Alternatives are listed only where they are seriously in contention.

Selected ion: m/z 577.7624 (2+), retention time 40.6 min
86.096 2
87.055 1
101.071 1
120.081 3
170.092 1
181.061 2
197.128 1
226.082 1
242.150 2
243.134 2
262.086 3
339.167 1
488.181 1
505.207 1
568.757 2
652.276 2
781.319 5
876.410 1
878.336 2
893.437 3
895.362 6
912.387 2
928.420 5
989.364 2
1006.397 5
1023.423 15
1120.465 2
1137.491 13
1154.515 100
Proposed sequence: NM[Oxidation]KDFENQI (99%)
Mass error: +2.5 ppm
Share of listed intensity explained: 83%
Cleavages seen: 6 of 8
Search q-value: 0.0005
From protein: CDK5 regulatory subunit-associated protein 2 (CDK5RAP2, Q96SN8)
Protein positions: 59-67
Neutral mass: 1153.510 Da
Residues whose order the peaks leave open: N1-M2, K3-D4
Fragment matches: 86.096 -> imm. L/I; 87.055 -> a1; 101.071 -> imm. Q; 120.081 -> imm. F; 242.150 -> y2-H2O; 243.134 -> y2-NH3; 262.086 -> b2; 488.181 -> b4-NH3; 505.207 -> b4; 568.757 -> precursor-H2O++; 652.276 -> b5; 781.319 -> b6; 876.410 -> y7-NH3; 878.336 -> b7-NH3; 893.437 -> y7; 895.362 -> b7; 1006.397 -> b8-NH3; 1023.423 -> b8; 1154.515 -> precursor

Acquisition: The sample analysed here came from Homo sapiens. Conditions of this sample: run type: fraction series; strain: SK-N-MC expressing HLA-A*02:01; material: cells; health: Ewing sarcoma; treatment: untreated; extract: HLA class I peptides (bb7.2 immunoprecipitation); fraction: 8. The workflow contained no protease digestion step. For these measurements the instrument was Orbitrap Fusion.